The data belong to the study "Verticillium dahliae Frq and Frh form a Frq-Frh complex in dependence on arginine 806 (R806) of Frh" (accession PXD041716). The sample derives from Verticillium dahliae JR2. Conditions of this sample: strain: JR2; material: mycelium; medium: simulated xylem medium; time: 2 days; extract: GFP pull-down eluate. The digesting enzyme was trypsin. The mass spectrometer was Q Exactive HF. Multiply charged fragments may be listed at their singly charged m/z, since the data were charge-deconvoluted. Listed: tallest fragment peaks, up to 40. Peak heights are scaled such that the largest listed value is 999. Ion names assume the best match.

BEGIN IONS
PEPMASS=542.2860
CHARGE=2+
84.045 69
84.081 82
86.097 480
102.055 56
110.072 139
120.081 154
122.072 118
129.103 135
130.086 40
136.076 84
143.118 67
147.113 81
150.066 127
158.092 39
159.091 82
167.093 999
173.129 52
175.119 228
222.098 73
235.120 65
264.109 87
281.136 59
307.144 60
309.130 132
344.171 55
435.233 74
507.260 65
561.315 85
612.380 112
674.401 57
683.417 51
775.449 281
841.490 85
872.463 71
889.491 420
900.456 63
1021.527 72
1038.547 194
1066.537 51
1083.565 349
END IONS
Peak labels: y_1 +R 175.119 | y_4 +SLW 561.315 | y_5 +L 674.401 | y_6 +T 775.449 | y_7 +N 889.491 | b_2 +(+57.02)-HN 309.130 | y_1-NH3 158.092 | y_2-NH3 344.171 | y_7-NH3 872.463 | a_1 167.093 | a_2 281.136 | parent 1083.565 | L/I immonium 86.097 | H immonium 110.072 | W immonium 159.091
Possible identities:
  (+57.02)-HNTLSLWR - weak
  H(+57.02)NTLSLWR - very weak
These differ only in where the modification sits.